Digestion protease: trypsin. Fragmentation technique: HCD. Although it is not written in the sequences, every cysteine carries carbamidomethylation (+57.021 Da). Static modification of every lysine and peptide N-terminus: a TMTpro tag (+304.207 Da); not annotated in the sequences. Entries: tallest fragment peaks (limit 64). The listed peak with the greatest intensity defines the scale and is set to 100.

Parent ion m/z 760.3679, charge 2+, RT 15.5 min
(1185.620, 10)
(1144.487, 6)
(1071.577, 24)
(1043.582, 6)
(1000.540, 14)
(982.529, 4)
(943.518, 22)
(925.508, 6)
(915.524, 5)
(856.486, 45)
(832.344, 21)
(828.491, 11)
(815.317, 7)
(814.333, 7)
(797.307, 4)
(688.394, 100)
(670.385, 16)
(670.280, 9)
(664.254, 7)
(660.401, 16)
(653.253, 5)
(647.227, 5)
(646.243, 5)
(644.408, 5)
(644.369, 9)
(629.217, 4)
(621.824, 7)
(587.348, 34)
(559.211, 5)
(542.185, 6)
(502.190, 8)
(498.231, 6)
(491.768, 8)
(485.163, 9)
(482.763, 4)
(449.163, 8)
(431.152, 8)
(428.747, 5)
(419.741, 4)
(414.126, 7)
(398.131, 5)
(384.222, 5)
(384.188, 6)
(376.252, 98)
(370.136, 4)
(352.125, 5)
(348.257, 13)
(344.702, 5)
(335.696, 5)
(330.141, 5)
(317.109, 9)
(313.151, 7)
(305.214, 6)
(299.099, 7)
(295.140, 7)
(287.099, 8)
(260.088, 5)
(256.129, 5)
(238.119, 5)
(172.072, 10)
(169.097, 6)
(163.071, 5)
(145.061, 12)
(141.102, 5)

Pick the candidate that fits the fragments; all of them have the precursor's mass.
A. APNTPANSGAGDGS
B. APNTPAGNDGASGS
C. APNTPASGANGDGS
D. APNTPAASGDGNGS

Answer: C (APNTPASGANGDGS). Matched b and y ion counts: 9 for A, 8 for B, 13 for C and 10 for D.

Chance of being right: 99%
Peak labels:
- internal-PA-CO, 141.102
- y2-H2O+, 145.061
- y2+, 163.071
- internal-PA, 169.097
- internal-NG, 172.072
- internal-PAS-H2O, 238.119
- internal-PAS, 256.129
- y3-H2O+, 260.088
- internal-NGD, 287.099
- internal-PNT-H2O, 295.140
- tag ion, 305.214
- internal-PNT, 313.151
- y4-H2O+, 317.109
- internal-SGAN, 330.141
- a1+, 348.257
- b1+, 376.252
- internal-NTPA, 384.188
- y5-H2O+, 431.152
- y5+, 449.163
- internal-PASGAN, 498.231
- y6-H2O+, 502.190
- y7-H2O+, 559.211
- b3+, 587.348
- y8-H2O+, 646.243
- y8-NH3+, 647.227
- a4+, 660.401
- y8+, 664.254
- b4-H2O+, 670.385
- b4+, 688.394
- y10-H2O+, 814.333
- y10-NH3+, 815.317
- a6+, 828.491
- y10+, 832.344
- b6+, 856.486
- a7+, 915.524
- b7-H2O+, 925.508
- b7+, 943.518
- b8-H2O+, 982.529
- b8+, 1000.540
- a9+, 1043.582
- b9+, 1071.577
- y13+, 1144.487
- b10+, 1185.620